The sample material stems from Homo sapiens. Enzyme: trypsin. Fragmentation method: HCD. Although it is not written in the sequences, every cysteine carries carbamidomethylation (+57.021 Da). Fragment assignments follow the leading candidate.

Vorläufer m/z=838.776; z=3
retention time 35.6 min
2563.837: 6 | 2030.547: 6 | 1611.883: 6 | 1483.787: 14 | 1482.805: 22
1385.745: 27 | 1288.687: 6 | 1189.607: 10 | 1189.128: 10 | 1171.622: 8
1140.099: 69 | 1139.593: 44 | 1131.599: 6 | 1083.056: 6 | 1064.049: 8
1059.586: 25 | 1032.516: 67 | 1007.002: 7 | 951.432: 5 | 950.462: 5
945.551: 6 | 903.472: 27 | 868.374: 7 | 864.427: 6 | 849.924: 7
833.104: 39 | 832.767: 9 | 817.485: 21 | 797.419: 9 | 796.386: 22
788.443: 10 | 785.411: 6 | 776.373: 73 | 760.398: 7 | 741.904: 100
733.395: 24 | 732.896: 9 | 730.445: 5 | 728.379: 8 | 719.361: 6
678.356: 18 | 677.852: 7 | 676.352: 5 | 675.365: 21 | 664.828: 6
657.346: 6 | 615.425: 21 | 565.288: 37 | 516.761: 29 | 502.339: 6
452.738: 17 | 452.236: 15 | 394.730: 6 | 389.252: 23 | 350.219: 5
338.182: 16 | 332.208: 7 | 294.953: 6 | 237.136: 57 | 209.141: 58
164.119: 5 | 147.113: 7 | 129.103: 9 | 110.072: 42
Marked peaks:
m/z 147.113: y1
m/z 389.252: y3
m/z 502.339: y4
m/z 615.425: y5
m/z 730.445: y6
m/z 817.485: y7
m/z 945.551: y8
m/z 1059.586: y9
m/z 1288.687: y11
m/z 1385.745: y12
m/z 1482.805: y13
m/z 741.904: y13 2+
m/z 1083.056: y19 2+
m/z 1139.593: y20 2+
m/z 1189.128: y21 2+
m/z 237.136: b2
m/z 350.219: b3
m/z 675.365: b6
m/z 338.182: b6 2+
m/z 788.443: b7
m/z 394.730: b7 2+
m/z 903.472: b8
m/z 452.236: b8 2+
m/z 1032.516: b9
m/z 516.761: b9 2+
m/z 565.288: b10 2+
m/z 728.379: b13 2+
m/z 950.462: b17 2+
m/z 1007.002: b18 2+
m/z 129.103: y1-H2O
m/z 732.896: y13-H2O 2+
m/z 733.395: y13-NH3 2+
m/z 797.419: y14-H2O 2+
m/z 332.208: b3-H2O
m/z 657.346: b6-H2O
m/z 719.361: b13-H2O 2+
m/z 776.373: b14-H2O 2+
m/z 209.141: a2
m/z 832.767: parent-H2O 3+
m/z 833.104: parent-NH3 3+
m/z 110.072: imm. H
m/z 452.738: b8 2+ iso1
m/z 1140.099: y20 2+ iso1
Putative peptide: HVLTSHIDEPPTQNQSDLLNKK
Chance of being right: 0.99
Competing matches: none close
PTMs: none | Formula: C108H176N32O37 | Calculated mass: 2513.2874 Da | Protein: HAUS augmin-like complex subunit 6 (HAUS6, Q7Z4H7) | Precursor neutral mass: 2513.306 Da